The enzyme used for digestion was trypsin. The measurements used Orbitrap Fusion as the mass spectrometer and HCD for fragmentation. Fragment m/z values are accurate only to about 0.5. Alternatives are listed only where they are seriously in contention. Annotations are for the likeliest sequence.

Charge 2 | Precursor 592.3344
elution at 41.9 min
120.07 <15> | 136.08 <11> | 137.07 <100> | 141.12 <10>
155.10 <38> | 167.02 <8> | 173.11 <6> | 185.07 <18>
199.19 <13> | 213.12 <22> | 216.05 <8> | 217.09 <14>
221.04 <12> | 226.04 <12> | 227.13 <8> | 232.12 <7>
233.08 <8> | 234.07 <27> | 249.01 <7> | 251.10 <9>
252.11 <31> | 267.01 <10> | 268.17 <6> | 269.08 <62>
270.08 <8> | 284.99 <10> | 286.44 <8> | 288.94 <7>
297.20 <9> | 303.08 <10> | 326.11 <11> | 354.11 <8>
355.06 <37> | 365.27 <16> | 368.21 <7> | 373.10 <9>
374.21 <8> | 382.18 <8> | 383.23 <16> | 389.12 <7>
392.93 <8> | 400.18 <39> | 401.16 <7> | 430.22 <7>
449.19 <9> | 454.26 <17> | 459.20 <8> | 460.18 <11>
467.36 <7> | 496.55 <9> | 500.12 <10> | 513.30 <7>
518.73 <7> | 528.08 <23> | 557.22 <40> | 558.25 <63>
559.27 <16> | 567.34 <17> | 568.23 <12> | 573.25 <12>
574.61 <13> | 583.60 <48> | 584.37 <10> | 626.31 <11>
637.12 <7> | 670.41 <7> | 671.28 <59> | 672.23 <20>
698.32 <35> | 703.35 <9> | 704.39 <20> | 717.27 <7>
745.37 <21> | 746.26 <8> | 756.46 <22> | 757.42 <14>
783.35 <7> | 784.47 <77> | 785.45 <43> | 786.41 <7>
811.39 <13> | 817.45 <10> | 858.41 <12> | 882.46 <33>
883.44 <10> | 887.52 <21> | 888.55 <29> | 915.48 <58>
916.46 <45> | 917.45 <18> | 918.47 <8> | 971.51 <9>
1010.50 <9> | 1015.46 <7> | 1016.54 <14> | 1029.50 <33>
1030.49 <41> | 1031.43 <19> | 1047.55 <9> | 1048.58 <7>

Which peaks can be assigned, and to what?
- immonium Y, 136.08
- y(1)-H2O+, 137.07
- y(1)+, 155.10
- y(2)-H2O+, 251.10
- y(2)-NH3+, 252.11
- y(2)+, 269.08
- y(3)-H2O+, 382.18
- y(3)+, 400.18
- y(3)+ 13C, 401.16
- y(4)+, 513.30
- b(4)+, 558.25
- b(4)+ 13C, 559.27
- precursor-H2O++, 583.60
- y(5)+, 626.31
- b(5)+, 671.28
- b(5)+ 13C, 672.23
- a(6)+, 756.46
- b(6)+, 784.47
- b(6)+ 13C, 785.45
- b(7)+, 915.48
- b(8)+, 1029.50

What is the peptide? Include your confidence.
- R[Label:13C(6)15N(4)]YLDLIMNK[Label:13C(6)15N(2)]: 99%

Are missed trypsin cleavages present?
The peptide contains none.

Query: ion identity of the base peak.
The identity of the m/z 137.07 peak is y(1)-H2O+: the last residue (K), charge 1+ after loss of water.